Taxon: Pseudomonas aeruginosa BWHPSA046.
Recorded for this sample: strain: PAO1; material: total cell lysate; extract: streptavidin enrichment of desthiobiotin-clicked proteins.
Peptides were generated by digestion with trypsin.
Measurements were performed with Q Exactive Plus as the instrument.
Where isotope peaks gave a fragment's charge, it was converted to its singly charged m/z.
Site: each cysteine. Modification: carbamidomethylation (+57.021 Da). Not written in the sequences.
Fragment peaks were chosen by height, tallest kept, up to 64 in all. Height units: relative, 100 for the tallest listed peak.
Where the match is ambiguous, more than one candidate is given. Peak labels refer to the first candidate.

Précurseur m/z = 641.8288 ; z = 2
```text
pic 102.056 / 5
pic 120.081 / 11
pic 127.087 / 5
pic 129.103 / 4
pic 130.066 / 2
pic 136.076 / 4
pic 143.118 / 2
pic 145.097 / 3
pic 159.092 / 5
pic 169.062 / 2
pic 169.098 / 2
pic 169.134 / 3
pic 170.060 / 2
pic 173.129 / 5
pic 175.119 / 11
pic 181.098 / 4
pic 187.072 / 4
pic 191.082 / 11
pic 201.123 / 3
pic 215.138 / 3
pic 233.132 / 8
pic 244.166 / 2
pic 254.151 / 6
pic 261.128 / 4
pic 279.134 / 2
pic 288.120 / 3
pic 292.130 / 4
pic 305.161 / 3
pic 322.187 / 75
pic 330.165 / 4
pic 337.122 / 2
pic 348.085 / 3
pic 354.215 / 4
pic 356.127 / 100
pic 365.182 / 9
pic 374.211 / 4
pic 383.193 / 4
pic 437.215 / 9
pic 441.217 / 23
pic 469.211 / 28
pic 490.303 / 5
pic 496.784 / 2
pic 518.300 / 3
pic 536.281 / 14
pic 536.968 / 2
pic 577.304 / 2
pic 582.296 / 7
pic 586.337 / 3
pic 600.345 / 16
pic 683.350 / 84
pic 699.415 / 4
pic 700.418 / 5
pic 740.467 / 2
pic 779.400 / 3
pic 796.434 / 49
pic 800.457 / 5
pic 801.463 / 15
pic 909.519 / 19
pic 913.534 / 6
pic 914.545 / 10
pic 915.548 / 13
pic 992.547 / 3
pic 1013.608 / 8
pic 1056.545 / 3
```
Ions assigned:
  175.119 y(1)
  322.187 y(2)
  437.215 y(3)
  536.281 y(4)
  683.350 y(5)
  796.434 y(6)
  909.519 y(7)
  1056.545 y(8)
  577.304 y(9)^2+
  305.161 y(2)-NH3
  779.400 y(6)-NH3
  356.127 b(3)-H2O
  469.211 b(4)-H2O
  582.296 b(5)-H2O
  102.056 a(1)
  233.132 internal M[+15.9949]L-CO
  261.128 internal M[+15.9949]L
  374.211 internal M[+15.9949]LL
  120.081 immonium F
Putative peptide: EPM[+15.9949]LLFVDFR
Certainty: 0.99
Other contenders: none found
Chemical formula: C60H91N13O16S
Theoretical neutral mass: 1281.6427 Da
Share of listed intensity explained: 66%
Bond coverage: 9 of 9
Measured neutral mass: 1281.643 Da
Order taken from the database: none